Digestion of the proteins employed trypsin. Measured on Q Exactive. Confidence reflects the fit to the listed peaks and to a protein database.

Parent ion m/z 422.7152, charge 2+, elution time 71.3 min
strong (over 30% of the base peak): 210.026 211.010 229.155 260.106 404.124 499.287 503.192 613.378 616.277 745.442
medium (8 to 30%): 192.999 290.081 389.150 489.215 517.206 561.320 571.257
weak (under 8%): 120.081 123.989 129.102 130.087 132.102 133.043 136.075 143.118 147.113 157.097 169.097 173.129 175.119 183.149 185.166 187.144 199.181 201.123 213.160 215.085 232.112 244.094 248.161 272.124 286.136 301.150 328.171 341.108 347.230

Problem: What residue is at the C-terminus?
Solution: Leucine or isoleucine [L/I].

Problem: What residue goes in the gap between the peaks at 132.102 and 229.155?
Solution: A gap of 97.053 fits proline (P), residue mass 97.053.

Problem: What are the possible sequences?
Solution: VC[+57.0215]ENIPI (very likely)

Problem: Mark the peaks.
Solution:
132.102 y1+
133.043 C(cam) immonium
229.155 y2+
232.112 a2+
260.106 b2+
389.150 b3+
404.124 int C[+57.0215]EN
503.192 b4+
517.206 int C[+57.0215]ENI
616.277 b5+

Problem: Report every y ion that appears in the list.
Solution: y1 and y2.